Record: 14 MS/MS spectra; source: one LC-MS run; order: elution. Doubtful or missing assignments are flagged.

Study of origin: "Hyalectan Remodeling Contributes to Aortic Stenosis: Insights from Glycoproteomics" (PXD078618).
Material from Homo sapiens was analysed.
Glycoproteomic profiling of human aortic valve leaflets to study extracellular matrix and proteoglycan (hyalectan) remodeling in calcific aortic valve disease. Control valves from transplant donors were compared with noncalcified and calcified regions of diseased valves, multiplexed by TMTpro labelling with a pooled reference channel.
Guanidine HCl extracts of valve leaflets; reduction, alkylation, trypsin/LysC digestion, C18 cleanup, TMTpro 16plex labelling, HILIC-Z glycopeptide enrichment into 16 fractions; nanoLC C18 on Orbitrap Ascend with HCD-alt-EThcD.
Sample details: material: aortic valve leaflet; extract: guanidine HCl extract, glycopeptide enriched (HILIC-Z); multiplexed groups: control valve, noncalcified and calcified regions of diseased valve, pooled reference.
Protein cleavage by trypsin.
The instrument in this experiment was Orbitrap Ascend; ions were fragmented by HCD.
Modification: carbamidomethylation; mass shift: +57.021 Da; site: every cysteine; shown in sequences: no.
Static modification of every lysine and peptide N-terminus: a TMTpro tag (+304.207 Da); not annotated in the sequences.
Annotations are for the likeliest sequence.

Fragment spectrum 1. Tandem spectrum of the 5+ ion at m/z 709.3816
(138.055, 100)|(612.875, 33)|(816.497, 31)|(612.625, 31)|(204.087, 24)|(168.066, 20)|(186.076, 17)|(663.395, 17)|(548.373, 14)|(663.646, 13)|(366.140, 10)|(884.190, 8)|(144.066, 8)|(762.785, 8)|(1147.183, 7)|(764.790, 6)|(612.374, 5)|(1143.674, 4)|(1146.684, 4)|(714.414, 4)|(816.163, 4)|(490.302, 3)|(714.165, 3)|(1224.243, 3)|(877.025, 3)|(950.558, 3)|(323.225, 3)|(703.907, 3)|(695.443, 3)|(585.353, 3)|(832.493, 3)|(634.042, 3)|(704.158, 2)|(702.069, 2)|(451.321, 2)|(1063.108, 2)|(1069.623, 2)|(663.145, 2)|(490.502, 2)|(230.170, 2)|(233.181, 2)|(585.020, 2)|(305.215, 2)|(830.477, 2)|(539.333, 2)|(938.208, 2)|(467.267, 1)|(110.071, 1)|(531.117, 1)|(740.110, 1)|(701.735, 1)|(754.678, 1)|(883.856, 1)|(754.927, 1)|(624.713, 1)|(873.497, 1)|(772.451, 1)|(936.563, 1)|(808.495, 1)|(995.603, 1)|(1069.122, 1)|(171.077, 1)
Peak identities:
451.321 y1 +K
548.373 y2 +P
695.443 y3 +F
832.493 y4 +H
995.603 b3 +KEE
808.495 b6^2 +STK
539.333 b6^3
877.025 b7^2 +H
585.020 b7^3
950.558 b8^2 +F
634.042 b8^3
138.055 HexNAc fragment oxonium
144.066 HexNAc fragment oxonium
168.066 HexNAc-2H2O oxonium
186.076 HexNAc-H2O oxonium
204.087 HexNAc oxonium
366.140 HexHexNAc oxonium
490.302 Y0^5
612.625 Y0^4
663.395 Y1^4
816.497 Y0^3
884.190 Y1^3
1224.243 Y0^2
110.071 immonium H
305.215 tag ion
490.502 Y0^5 iso1
585.353 b7^3 iso1
612.875 Y0^4 iso1
663.646 Y1^4 iso1
Proposed peptide: KEESTKHFPK with O-linked sugar of composition HexNAc3Hex3 (+1095.397 Da) (unlocalised) [probable, 90%]

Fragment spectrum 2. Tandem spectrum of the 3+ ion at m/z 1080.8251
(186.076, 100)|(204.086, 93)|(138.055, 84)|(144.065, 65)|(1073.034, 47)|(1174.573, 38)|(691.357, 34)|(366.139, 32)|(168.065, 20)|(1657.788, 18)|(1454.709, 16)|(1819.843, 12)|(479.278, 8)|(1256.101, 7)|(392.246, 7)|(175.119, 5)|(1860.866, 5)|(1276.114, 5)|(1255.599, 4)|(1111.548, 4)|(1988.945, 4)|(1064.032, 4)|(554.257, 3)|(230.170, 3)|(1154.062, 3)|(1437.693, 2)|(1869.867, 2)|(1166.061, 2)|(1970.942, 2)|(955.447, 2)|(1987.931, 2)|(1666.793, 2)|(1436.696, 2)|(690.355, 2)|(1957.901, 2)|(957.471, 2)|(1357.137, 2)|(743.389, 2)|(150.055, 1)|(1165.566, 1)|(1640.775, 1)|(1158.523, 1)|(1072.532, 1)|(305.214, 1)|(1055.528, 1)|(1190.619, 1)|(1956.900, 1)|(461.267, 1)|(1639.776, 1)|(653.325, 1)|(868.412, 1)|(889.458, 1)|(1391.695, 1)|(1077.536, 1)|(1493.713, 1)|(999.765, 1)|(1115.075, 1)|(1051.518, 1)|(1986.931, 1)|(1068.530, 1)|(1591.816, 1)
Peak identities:
175.119 y1 +R
554.257 y4 +SYE
653.325 y5 +V
868.412 y7 +NT
955.447 y8 +S
1068.530 y9 +L
1454.709 y13
1666.793 y15 +PD
392.246 b1 +S
479.278 b2 +S
691.357 b4 +PD
889.458 b6 +PT
1077.536 b8 +ST
1190.619 b9 +L
1391.695 b11 +SN
1591.816 b13 +TV
1970.942 b16 +SYE
1436.696 y13-H2O
1437.693 y13-NH3
461.267 b2-H2O
138.055 HexNAc fragment oxonium
144.065 HexNAc fragment oxonium
168.065 HexNAc-2H2O oxonium
186.076 HexNAc-H2O oxonium
204.086 HexNAc oxonium
366.139 HexHexNAc oxonium
1073.034 Y0^2
1174.573 Y1^2
305.214 tag ion
Proposed peptide: SSPDPTSTLSNTVSYER with O-linked sugar of composition HexNAc3Hex3 (+1095.397 Da); the site is not settled [probable, 90%]

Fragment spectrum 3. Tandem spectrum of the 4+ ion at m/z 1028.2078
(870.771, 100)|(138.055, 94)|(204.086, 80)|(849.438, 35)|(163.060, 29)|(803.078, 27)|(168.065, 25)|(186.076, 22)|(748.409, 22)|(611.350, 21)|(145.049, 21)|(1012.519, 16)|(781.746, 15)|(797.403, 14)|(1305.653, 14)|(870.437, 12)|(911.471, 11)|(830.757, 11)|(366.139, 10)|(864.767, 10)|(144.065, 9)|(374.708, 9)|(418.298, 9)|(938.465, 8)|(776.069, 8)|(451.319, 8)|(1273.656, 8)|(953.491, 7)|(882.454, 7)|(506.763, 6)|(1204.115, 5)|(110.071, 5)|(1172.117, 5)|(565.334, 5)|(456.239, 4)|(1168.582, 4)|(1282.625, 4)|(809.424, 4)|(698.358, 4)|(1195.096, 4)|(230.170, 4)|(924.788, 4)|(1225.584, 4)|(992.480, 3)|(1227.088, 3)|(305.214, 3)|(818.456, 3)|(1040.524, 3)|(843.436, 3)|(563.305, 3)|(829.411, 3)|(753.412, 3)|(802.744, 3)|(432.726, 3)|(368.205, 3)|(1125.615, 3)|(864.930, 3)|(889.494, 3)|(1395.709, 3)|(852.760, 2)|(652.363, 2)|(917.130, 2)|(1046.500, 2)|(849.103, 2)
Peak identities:
451.319 y1 +K
611.350 y2 +C
748.409 y3 +H
374.708 y3^2
911.471 y4 +Y
456.239 y4^2
1012.519 y5 +T
506.763 y5^2
563.305 y6^2 +I
418.298 b1 +L
565.334 b2 +M[Oxidation]
652.363 b3 +S
753.412 b4 +T
882.454 b5 +E
953.491 b6 +A
1040.524 b7 +S
1168.582 b8 +Q
1282.625 b9 +N
1395.709 b10 +I
818.456 b5-CH4SO
889.494 b6-CH4SO
138.055 HexNAc fragment oxonium
144.065 HexNAc fragment oxonium
168.065 HexNAc-2H2O oxonium
186.076 HexNAc-H2O oxonium
204.086 HexNAc oxonium
366.139 HexHexNAc oxonium
803.078 Y0^3
870.771 Y1^3
938.465 Y2^3
992.480 Y3^3
1046.500 Y4^3
1204.115 Y0^2
1305.653 Y1^2
110.071 immonium H
305.214 tag ion
Proposed peptide: LM[Oxidation]STEASQN[Glycan:HexNAc2Hex8]ITYHCK [probable, 90%]

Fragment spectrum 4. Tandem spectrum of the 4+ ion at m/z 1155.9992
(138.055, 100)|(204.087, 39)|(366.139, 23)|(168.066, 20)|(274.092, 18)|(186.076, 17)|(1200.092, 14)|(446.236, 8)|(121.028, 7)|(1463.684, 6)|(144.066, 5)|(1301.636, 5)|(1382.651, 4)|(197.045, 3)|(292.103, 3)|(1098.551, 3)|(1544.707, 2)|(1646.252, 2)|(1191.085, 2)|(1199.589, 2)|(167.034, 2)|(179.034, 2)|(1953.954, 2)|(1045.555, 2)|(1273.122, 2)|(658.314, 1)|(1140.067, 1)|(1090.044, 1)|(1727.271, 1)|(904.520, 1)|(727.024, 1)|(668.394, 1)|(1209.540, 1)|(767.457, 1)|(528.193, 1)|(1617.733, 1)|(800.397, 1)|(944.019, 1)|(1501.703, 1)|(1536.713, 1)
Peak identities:
446.236 y4
658.314 y6 +PD
668.394 b3 +TVY
767.457 b4 +V
904.520 b5 +H
138.055 HexNAc fragment oxonium
144.066 HexNAc fragment oxonium
168.066 HexNAc-2H2O oxonium
186.076 HexNAc-H2O oxonium
204.087 HexNAc oxonium
274.092 NeuAc-H2O oxonium
292.103 NeuAc oxonium
366.139 HexHexNAc oxonium
528.193 Hex2HexNAc oxonium
800.397 Y1^3
1098.551 Y0^2
1200.092 Y1^2
1273.122 Y1+Fuc^2
1301.636 Y2^2
1382.651 Y3^2
1463.684 Y4^2
1544.707 Y5^2
Proposed peptide: TVYVHAN[Glycan:HexNAc5Hex6Fuc1NeuAc1]QTGYPDPSSR [probable, 90%]

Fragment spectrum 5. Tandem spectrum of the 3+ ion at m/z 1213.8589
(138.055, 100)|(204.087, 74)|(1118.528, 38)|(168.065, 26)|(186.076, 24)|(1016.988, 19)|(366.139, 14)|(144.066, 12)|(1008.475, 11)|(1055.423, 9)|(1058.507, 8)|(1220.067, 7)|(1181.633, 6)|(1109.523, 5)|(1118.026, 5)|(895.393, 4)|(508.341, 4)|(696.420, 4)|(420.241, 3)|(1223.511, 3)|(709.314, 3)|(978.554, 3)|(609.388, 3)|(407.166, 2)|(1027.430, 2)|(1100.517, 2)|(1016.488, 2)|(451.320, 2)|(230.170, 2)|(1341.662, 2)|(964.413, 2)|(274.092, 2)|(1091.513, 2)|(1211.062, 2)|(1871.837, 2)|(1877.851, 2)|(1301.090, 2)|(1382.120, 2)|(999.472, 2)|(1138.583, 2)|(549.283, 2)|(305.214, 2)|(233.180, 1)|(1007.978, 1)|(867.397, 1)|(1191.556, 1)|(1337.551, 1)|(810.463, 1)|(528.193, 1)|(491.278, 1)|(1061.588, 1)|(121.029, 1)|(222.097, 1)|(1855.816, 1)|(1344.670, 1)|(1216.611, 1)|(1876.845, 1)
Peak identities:
451.320 y1 +K
508.341 y2 +G
609.388 y3 +T
696.420 y4 +S
810.463 y5 +N
978.554 y7 +PA
1138.583 y8 +C
420.241 b1 +D
549.283 b2 +E
709.314 b3 +C
895.393 b4 +W
1055.423 b5 +C
1223.511 b7 +PA
1337.551 b8 +N
867.397 a4
1027.430 a5
138.055 HexNAc fragment oxonium
144.066 HexNAc fragment oxonium
168.065 HexNAc-2H2O oxonium
186.076 HexNAc-H2O oxonium
204.087 HexNAc oxonium
366.139 HexHexNAc oxonium
528.193 Hex2HexNAc oxonium
1016.988 Y0^2
1118.528 Y1^2
1191.556 Y1+Fuc^2
1220.067 Y2^2
1301.090 Y3^2
1382.120 Y4^2
305.214 tag ion
Proposed peptide: DECWCPAN[Glycan:HexNAc4Hex4Fuc1]STGK [probable, 90%]

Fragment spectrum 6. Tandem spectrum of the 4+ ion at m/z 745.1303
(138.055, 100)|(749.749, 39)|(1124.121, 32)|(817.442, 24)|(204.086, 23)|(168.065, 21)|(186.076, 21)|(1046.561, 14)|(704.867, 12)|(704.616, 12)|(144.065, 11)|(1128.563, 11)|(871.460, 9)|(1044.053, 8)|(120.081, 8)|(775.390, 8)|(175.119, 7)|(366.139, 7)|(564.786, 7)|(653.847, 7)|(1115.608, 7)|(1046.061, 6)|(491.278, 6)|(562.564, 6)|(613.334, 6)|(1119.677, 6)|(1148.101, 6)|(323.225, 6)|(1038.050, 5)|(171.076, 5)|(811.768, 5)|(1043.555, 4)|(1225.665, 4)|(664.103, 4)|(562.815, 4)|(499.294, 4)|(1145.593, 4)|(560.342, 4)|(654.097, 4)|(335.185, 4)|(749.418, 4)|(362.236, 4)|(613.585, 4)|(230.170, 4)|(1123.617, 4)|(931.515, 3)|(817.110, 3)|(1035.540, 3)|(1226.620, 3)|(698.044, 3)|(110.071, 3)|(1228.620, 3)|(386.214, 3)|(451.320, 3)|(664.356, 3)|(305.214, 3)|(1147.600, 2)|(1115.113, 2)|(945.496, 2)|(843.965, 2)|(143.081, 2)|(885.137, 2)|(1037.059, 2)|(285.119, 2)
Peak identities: none made
Proposed peptide: not identified

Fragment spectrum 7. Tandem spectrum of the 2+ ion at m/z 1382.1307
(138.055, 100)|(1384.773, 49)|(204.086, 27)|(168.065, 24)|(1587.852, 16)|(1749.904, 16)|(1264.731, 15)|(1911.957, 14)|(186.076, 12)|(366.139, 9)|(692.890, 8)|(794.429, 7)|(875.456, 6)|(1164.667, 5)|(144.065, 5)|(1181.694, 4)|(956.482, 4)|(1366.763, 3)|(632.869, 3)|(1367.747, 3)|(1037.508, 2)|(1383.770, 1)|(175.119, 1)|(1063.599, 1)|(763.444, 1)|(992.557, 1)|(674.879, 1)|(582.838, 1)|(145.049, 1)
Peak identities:
175.119 y1 +R
763.444 y7
138.055 HexNAc fragment oxonium
144.065 HexNAc fragment oxonium
168.065 HexNAc-2H2O oxonium
186.076 HexNAc-H2O oxonium
204.086 HexNAc oxonium
366.139 HexHexNAc oxonium
692.890 Y1^2
794.429 Y2^2
875.456 Y3^2
956.482 Y4^2
1037.508 Y5^2
1181.694 Y0
1384.773 Y1
1587.852 Y2
1749.904 Y3
1911.957 Y4
Proposed peptide: N[Glycan:HexNAc3Hex6]GTLVAFR [probable, 90%]

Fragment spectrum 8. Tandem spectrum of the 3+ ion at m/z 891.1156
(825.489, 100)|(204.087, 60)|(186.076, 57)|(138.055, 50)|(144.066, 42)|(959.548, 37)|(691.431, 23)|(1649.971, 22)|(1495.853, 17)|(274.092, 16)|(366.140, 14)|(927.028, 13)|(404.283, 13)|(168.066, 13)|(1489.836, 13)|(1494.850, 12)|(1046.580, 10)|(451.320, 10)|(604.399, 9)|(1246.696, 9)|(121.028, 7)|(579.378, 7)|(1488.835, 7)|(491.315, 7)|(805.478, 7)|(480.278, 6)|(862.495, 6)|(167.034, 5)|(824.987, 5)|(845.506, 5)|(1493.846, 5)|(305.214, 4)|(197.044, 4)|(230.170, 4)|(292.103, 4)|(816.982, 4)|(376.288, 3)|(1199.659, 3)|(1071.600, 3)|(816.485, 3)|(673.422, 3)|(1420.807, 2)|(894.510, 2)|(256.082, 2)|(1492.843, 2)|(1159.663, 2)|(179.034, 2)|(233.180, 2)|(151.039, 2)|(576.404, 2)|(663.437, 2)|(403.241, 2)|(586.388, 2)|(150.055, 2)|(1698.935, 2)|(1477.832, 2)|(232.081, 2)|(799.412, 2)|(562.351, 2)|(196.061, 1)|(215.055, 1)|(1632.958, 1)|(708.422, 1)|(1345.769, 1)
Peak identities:
451.320 y1 +K
579.378 y2 +Q
708.422 y3 +E
805.478 y4 +P
403.241 y4^2
862.495 y5 +G
959.548 y6 +P
480.278 y6^2
1046.580 y7 +S
1159.663 y8 +L
1246.696 y9 +S
404.283 b1 +V
491.315 b2 +S
604.399 b3 +L
691.431 b4 +S
845.506 b6 +PG
1071.600 b8 +PE
1199.659 b9 +Q
562.351 y2-NH3
586.388 b3-H2O
673.422 b4-H2O
376.288 a1
576.404 a3
663.437 a4
138.055 HexNAc fragment oxonium
144.066 HexNAc fragment oxonium
168.066 HexNAc-2H2O oxonium
186.076 HexNAc-H2O oxonium
204.087 HexNAc oxonium
274.092 NeuAc-H2O oxonium
292.103 NeuAc oxonium
366.140 HexHexNAc oxonium
825.489 Y0^2
927.028 Y1^2
1649.971 Y0
305.214 tag ion
Proposed peptide: VSLSPGPEQK with O-linked sugar of composition HexNAc2Hex2NeuAc1 (+1021.360 Da); the site is not settled [probable, 90%]

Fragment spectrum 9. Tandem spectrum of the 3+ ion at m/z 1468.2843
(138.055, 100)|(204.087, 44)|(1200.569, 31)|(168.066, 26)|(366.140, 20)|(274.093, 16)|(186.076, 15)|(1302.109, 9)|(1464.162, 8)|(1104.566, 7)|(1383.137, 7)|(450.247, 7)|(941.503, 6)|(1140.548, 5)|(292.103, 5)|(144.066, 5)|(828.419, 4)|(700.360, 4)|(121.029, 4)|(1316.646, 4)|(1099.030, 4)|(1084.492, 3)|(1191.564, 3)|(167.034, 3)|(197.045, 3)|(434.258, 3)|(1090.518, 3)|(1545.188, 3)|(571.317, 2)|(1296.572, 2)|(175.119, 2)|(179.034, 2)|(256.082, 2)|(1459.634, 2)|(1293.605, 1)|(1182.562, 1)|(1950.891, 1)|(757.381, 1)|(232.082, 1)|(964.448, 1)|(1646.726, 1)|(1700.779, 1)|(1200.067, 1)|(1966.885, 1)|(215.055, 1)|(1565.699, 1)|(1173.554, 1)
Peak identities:
175.119 y1 +R
450.247 y3 +FQ
434.258 b1 +E
571.317 b2 +H
700.360 b3 +E
757.381 b4 +G
828.419 b5 +A
941.503 b6 +I
1104.566 b7 +Y
1316.646 b9 +PD
138.055 HexNAc fragment oxonium
144.066 HexNAc fragment oxonium
168.066 HexNAc-2H2O oxonium
186.076 HexNAc-H2O oxonium
204.087 HexNAc oxonium
274.093 NeuAc-H2O oxonium
292.103 NeuAc oxonium
366.140 HexHexNAc oxonium
1099.030 Y0^2
1200.569 Y1^2
1302.109 Y2^2
1383.137 Y3^2
1464.162 Y4^2
1545.188 Y5^2
Proposed peptide: EHEGAIYPDN[Glycan:HexNAc4Hex5NeuAc2]TTDFQR isolated at M+1 [probable, 90%]

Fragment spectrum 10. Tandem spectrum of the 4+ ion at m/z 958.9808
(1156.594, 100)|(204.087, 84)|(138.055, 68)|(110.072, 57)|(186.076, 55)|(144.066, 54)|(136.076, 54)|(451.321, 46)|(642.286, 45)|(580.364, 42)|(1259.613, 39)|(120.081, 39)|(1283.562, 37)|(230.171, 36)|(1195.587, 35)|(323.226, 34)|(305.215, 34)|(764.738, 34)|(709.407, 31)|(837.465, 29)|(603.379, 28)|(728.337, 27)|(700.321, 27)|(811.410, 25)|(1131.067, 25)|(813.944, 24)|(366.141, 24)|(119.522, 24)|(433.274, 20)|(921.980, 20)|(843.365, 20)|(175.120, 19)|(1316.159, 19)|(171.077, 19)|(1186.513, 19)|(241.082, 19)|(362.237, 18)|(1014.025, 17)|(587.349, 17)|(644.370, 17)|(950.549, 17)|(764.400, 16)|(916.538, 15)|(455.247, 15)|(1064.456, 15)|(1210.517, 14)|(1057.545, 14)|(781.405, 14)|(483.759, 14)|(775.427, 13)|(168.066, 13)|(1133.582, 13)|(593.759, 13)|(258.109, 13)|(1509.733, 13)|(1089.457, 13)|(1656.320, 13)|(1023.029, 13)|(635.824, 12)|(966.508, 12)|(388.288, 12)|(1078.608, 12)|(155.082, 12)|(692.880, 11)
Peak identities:
451.321 y1 +K
580.364 y2 +E
709.407 y3 +E
837.465 y4 +Q
950.549 y5 +I
1078.608 y6 +Q
433.274 b1 +Q
775.427 b4 +EVN
692.880 b9^2
813.944 b11^2 +IE
921.980 b13^2 +SE
1023.029 b15^2 +TT
1131.067 b17^2 +SE
1195.587 b18^2 +E
1259.613 b19^2 +Q
1316.159 b20^2 +I
1509.733 y23-NH3^2
1014.025 b15-H2O^2
1057.545 b16-H2O^2
138.055 HexNAc fragment oxonium
144.066 HexNAc fragment oxonium
168.066 HexNAc-2H2O oxonium
186.076 HexNAc-H2O oxonium
204.087 HexNAc oxonium
366.141 HexHexNAc oxonium
1156.594 Y0^3
258.109 internal QE
305.215 tag ion
Proposed peptide: QEVNPVRQEIESETTSEEQIQEEK and O-linked sugar of composition HexNAc1Hex1 (+365.132 Da), position not fixed by the fragments [probable, 90%]

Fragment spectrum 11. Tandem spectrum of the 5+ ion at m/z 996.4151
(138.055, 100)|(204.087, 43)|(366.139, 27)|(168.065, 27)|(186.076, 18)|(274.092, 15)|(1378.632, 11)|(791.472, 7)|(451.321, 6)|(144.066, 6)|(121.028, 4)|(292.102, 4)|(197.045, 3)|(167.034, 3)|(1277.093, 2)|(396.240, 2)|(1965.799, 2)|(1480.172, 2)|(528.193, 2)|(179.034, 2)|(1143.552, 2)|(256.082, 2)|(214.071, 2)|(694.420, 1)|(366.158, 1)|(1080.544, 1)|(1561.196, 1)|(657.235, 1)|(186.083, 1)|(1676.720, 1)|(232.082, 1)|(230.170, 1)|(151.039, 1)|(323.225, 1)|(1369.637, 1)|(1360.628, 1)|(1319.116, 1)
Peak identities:
451.321 y1 +K
694.420 y3 +GW
791.472 y4 +P
396.240 y4^2
1080.544 y6 +CE
138.055 HexNAc fragment oxonium
144.066 HexNAc fragment oxonium
168.065 HexNAc-2H2O oxonium
186.076 HexNAc-H2O oxonium
204.087 HexNAc oxonium
274.092 NeuAc-H2O oxonium
292.102 NeuAc oxonium
366.139 HexHexNAc oxonium
528.193 Hex2HexNAc oxonium
657.235 HexHexNAcNeuAc oxonium
1277.093 Y0^2
1480.172 Y2^2
1561.196 Y3^2
Proposed peptide: GNFSTEGCGCVCEPGWK plus an N-glycan near 2425 Da; its composition is open [probable, 90%]

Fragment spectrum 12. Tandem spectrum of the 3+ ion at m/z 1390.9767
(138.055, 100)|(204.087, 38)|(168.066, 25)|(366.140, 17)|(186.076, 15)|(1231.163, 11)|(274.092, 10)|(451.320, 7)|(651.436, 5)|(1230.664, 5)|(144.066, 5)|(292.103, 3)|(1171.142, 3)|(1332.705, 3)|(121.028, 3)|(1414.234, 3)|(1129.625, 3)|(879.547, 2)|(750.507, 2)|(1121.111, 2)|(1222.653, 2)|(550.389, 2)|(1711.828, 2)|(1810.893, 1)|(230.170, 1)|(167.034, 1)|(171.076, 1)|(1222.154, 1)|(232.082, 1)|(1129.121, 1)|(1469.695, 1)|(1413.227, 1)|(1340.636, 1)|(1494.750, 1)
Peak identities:
451.320 y1 +K
550.389 y2 +V
651.436 y3 +T
750.507 y4 +V
879.547 y5 +E
138.055 HexNAc fragment oxonium
144.066 HexNAc fragment oxonium
168.066 HexNAc-2H2O oxonium
186.076 HexNAc-H2O oxonium
204.087 HexNAc oxonium
274.092 NeuAc-H2O oxonium
292.103 NeuAc oxonium
366.140 HexHexNAc oxonium
1129.121 Y0^2
1230.664 Y1^2
1413.227 Y3^2
1129.625 Y0^2 iso1
1231.163 Y1^2 iso1
Proposed peptide: N[Glycan:HexNAc4Hex5NeuAc1]TTCQDLQIEVTVK [probable, 90%]

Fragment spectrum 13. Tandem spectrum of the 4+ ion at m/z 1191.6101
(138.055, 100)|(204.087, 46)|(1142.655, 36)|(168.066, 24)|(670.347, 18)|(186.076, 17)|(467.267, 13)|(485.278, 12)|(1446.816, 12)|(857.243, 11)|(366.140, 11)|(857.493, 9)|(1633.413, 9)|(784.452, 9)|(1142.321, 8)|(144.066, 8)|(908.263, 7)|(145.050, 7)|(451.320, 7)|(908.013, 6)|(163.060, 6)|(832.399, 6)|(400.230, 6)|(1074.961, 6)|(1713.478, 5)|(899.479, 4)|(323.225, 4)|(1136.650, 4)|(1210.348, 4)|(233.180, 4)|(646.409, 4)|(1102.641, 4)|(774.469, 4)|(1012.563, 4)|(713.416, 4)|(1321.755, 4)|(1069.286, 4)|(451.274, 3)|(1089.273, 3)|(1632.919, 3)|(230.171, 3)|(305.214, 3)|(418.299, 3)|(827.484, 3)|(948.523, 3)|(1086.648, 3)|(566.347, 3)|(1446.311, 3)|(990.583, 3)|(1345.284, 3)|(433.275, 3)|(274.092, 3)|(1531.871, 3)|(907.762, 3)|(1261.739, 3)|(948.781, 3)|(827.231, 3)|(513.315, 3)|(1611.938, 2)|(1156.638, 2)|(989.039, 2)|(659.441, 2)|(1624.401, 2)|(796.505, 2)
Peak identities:
451.320 y1 +K
566.347 y2 +D
713.416 y3 +F
784.452 y4 +A
899.479 y5 +D
1012.563 y6 +L
418.299 b1 +L
646.409 b3 +ID
138.055 HexNAc fragment oxonium
144.066 HexNAc fragment oxonium
168.066 HexNAc-2H2O oxonium
186.076 HexNAc-H2O oxonium
204.087 HexNAc oxonium
366.140 HexHexNAc oxonium
857.243 Y1^4
908.013 Y2^4
948.523 Y3^4
989.039 Y4^4
1074.961 Y0^3
1142.655 Y1^3
1210.348 Y2^3
1611.938 Y0^2
1713.478 Y1^2
305.214 tag ion
857.493 Y1^4 iso1
908.263 Y2^4 iso1
948.781 Y3^4 iso1
Proposed peptide: LIDNN[Glycan:HexNAc2Hex7]KTEKEILDAFDK [probable, 90%]

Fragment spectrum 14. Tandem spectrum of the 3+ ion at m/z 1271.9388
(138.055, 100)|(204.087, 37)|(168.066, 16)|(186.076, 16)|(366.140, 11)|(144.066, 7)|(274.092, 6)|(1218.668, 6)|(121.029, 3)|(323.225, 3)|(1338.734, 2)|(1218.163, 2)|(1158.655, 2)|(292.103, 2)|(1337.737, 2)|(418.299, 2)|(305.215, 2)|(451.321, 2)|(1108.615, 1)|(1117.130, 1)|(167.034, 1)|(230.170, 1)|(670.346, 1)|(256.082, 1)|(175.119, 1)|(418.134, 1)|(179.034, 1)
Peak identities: none made
Proposed peptide: unknown